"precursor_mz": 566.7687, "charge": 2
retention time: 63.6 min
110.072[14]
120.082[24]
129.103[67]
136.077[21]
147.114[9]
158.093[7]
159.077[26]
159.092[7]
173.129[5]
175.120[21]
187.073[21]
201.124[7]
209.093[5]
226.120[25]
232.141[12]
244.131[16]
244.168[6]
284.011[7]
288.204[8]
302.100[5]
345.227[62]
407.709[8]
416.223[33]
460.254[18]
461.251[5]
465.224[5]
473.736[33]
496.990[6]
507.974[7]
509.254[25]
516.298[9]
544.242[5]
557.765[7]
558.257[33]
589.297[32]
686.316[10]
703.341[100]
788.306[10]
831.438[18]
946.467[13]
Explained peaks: y_6 at 703.341, y_3 at 345.227, y_7^2+ at 416.223, y_8^2+ at 473.736, precursor-NH3^2+ at 558.257, y_5 at 589.297, a_2 at 159.077, y_9^2+ at 509.254, y_1 at 175.120, b_2 at 187.073, y_7 at 831.438, y_4 at 460.254, internal DK at 244.131, y_8 at 946.467, y_2 at 232.141, b_7 at 788.306, y_6-NH3 at 686.316, y_7-NH3^2+ at 407.709, precursor-H2O^2+ at 557.765, y_1-NH3 at 158.093, b_5 at 544.242, b_3 at 302.100, y_8-NH3^2+ at 465.224
Peptide call: DADKNEDLGR
Estimated confidence: 99%
Molecular formula: C44H73N15O20
Theoretical neutral mass: 1131.5156 Da
Precursor error: +6.4 ppm
Matched intensity: 69%
Bond coverage: 9 of 9
Source protein: Cullin-1 (CUL1, Q13616)
Protein's organism: Homo sapiens

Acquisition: Sample from Homo sapiens. Fragmentation type: HCD.